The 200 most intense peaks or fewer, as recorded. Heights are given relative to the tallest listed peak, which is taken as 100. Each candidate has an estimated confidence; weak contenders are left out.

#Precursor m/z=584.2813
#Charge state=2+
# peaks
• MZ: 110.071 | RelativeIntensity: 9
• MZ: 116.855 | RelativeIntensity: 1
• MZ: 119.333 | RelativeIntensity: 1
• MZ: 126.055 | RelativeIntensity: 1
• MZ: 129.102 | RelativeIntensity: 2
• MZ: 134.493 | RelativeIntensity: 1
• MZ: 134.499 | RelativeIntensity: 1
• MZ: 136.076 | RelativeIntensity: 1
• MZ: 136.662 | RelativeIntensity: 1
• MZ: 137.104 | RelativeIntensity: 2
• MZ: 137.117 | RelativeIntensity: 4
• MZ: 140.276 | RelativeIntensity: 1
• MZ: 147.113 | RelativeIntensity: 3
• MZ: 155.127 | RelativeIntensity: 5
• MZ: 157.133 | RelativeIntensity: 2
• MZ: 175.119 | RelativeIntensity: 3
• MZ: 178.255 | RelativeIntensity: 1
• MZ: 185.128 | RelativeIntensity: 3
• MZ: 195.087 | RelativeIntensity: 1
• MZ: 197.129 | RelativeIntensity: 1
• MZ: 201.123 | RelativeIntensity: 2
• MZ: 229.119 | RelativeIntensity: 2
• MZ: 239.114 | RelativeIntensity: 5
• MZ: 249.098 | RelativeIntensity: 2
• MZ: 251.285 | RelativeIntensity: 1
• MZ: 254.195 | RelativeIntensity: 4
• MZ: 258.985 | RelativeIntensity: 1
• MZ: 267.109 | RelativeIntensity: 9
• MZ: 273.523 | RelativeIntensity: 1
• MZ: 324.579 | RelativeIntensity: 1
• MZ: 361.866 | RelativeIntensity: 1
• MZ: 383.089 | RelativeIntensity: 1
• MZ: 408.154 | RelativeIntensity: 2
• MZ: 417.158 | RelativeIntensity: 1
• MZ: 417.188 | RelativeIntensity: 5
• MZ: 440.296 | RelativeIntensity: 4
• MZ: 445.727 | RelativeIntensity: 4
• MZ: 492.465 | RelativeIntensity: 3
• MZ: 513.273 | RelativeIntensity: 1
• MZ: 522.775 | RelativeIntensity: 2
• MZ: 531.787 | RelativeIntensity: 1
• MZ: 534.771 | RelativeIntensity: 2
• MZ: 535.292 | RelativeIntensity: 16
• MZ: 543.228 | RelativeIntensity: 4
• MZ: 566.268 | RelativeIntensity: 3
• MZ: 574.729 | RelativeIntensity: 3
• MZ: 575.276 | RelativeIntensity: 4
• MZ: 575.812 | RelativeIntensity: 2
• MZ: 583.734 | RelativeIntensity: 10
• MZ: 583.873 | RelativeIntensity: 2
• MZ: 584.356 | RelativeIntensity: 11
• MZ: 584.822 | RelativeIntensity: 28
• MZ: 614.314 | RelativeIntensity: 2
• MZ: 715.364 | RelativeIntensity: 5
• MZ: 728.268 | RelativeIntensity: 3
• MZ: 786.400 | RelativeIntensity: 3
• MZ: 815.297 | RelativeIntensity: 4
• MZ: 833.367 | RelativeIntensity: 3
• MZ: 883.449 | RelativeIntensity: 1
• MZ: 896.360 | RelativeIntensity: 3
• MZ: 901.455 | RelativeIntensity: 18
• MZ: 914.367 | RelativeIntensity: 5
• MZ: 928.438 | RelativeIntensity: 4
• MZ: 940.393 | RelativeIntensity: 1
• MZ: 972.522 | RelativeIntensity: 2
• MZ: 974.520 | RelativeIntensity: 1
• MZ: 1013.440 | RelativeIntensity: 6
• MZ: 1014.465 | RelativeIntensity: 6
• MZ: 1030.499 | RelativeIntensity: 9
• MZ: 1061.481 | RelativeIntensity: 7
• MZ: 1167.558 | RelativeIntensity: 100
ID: HESQMDSVVK[+8.0142] - 99%
Monoisotopic mass: 1166.5481 Da
Mass error: -0.1 ppm
Cleavages seen: 6 of 9
Taxon: Homo sapiens
Measured neutral mass: 1166.548 Da
Peak identities: y1 (155.127), y2 (254.195), y4 (440.296), y8 (901.455), y9 (1030.499), b2 (267.109), b6 (728.268), b7 (815.297), b7++ (408.154), b8 (914.367), b9 (1013.440), y1-H2O (137.117), y8-H2O (883.449), b2-H2O (249.098), b8-H2O (896.360), a2 (239.114), precursor-H2O++ (575.276), precursor (1167.558), H immonium (110.071)

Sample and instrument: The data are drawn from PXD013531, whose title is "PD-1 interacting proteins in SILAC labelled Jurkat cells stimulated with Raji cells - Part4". The sample analysed here came from Homo sapiens. Jurkat-PD-1-OST cells mixed with SILAC heavy (Lys8/Arg10) Raji cells plus SEE, lysed in n-dodecyl-β-maltoside, Strep-Tactin affinity purification, trypsin digestion; Orbitrap Fusion Lumos HCD data-dependent acquisition. The protease used was trypsin. Spectra were acquired on Orbitrap Fusion Lumos. The software merged each recognised isotope cluster into one peak at charge 1.